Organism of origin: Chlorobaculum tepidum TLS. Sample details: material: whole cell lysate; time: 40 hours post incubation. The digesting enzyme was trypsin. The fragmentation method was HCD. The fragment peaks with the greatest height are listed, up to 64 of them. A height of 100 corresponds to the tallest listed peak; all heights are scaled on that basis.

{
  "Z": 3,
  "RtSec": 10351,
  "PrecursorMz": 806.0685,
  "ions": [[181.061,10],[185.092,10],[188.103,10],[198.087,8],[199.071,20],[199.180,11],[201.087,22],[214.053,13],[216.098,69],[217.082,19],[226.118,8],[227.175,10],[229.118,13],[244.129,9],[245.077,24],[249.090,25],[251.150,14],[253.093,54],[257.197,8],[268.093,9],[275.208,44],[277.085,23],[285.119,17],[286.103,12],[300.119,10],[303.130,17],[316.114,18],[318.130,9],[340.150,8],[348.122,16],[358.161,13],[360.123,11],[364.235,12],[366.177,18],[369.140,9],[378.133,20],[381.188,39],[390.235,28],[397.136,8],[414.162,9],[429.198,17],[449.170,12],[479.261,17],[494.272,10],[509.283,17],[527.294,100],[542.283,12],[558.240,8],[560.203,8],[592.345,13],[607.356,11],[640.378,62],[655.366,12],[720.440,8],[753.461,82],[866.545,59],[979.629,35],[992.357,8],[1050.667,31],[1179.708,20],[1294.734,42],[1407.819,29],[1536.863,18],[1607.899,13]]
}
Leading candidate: TNSETM[Oxidation]EAELDEALILIHDKK, 0.99
PTMs: oxidation on M6 | Chemical formula: C102H170N26O39S | Theoretical neutral mass: 2415.1839 Da | Precursor error: -0.1 ppm | Explained intensity: 90% | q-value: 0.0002 | Residues whose order the peaks leave open: T1-N2, E4-E7
Annotated peaks: a2 188.10; b2-18 198.09; b2-17 199.07; internal LI-28 199.18; internal EA 201.09; b2 216.10; internal SE 217.08; internal LI 227.18; internal LD 229.12; internal DK 244.13; internal DE 245.08; internal TM[Oxidation] 249.09; internal IH 251.15; internal HD 253.09; y2-18 257.20; y2 275.21; internal M[Oxidation]E 277.09; b3-18 285.12; b3-17 286.10; internal SET-18 300.12; b3 303.13; internal DEA 316.11; internal SET 318.13; internal ELD-18 340.15; internal M[Oxidation]EA 348.12; internal ELD 358.16; internal ETM[Oxidation]-18 360.12; internal LIH 364.24; internal IHD 366.18; internal ETM[Oxidation] 378.13; internal HDK 381.19; y3 390.24; b4-18 414.16; internal AELD 429.20; internal TM[Oxidation]EA 449.17; internal LIHD 479.26; internal IHDK 494.27; y4-18 509.28; y4 527.29; y5 640.38; y6 753.46; y7 866.55; y8 979.63; b9-17 992.36; y9 1050.67; y10 1179.71; y11 1294.73; y12 1407.82; y13 1536.86; y14 1607.90